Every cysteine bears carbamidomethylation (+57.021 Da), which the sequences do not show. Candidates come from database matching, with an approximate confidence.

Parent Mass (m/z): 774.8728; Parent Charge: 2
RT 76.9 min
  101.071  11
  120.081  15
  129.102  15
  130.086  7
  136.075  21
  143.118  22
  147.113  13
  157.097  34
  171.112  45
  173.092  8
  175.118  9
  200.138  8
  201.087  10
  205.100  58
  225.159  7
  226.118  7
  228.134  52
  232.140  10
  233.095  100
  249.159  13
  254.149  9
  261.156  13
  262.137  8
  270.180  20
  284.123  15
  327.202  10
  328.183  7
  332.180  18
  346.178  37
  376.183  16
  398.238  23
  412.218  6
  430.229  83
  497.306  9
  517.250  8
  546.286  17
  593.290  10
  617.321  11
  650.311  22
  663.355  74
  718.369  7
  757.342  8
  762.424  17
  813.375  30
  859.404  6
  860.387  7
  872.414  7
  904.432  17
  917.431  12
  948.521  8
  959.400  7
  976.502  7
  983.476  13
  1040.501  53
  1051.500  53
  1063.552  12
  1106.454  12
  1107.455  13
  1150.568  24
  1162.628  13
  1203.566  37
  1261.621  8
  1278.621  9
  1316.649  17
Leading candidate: TMLYGGIYGYPADK
Confidence: 99%
Modifications: none | Calculated mass: 1547.7330 Da | Explained intensity: 47% | Bonds covered: 10 of 13 | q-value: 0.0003 | Species: Marchantia polymorpha
Assignments: b2 (233.095), y4 (430.229), a2 (205.100), y10 (1040.501), int. GGI (228.134), y11 (1203.566), b3 (346.178), y7 (813.375), y6 (650.311), Y immonium (136.075), y12 (1316.649), int. PAD (284.123), y1-H2O (129.102), y9 (983.476), y1 (147.113), y5 (593.290), y2 (262.137), y1-NH3 (130.086), y4-H2O (412.218)
Likely also present: AVVQVFEGTAGIDNK/2 at m/z 774.41, with b2 (171.112), y2 (261.156), b3 (270.180), y3 (376.183), b4 (398.238), b5 (497.306), y5 (546.286), y6 (617.321), y7 (718.369), y9 (904.432), y10 (1051.500), y11 (1150.568), y12 (1278.621)

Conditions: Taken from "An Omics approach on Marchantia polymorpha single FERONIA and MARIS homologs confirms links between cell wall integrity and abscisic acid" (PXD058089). The sample material stems from Marchantia polymorpha. Conditions of this sample: run type: fraction series; material: thallus with rhizoids; pooled conditions: Tak-1, Tak-2, Mpfer-1, Mpmri-1; extract: strong cation exchange fractionation; fraction: SCX fraction 5. Enzyme used for proteolysis: trypsin. Mass spectrometer Q Exactive Plus, fragmentation HCD.